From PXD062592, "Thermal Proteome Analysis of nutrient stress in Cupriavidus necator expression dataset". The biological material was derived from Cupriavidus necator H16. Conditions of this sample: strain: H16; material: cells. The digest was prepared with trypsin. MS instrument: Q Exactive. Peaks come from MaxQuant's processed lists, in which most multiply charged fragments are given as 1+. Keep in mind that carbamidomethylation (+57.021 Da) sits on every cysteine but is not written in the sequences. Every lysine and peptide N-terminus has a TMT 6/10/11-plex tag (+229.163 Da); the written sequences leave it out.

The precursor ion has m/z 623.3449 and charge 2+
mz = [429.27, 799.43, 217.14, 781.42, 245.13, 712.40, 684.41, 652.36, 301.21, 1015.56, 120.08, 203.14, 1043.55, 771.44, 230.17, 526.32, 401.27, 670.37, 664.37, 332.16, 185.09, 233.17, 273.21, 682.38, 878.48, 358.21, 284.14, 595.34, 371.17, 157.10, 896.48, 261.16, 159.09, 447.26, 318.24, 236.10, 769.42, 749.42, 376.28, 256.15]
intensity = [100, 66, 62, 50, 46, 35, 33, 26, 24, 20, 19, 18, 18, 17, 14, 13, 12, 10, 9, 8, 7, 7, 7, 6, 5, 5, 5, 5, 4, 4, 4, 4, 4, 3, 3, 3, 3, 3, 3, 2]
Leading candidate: AQPWSPFIA
Probability: 99%
Modifications: only the fixed ones; Theoretical neutral mass: 1244.6756 Da; Mass error: -0.3 ppm; Neutral mass: 1244.675 Da; Peptide ends: one end was not made by the enzyme
Peaks accounted for: 203.14 = y2, 447.26 = y4, 301.21 = b1, 429.27 = b2, 526.32 = b3, 712.40 = b4, 799.43 = b5, 896.48 = b6, 1043.55 = b7, 781.42 = b5-H2O, 878.48 = b6-H2O, 273.21 = a1, 401.27 = a2, 684.41 = a4, 771.44 = a5, 1015.56 = a7, 157.10 = internal SP-CO, 185.09 = internal SP, 217.14 = internal PF-CO, 233.17 = internal FI-CO, 245.13 = internal PF, 256.15 = internal PW-CO, 261.16 = internal FI, 284.14 = internal PW, 332.16 = internal SPF, 358.21 = internal PFI, 371.17 = internal PWS, 120.08 = imm F, 159.09 = imm W, 230.17 = intact tag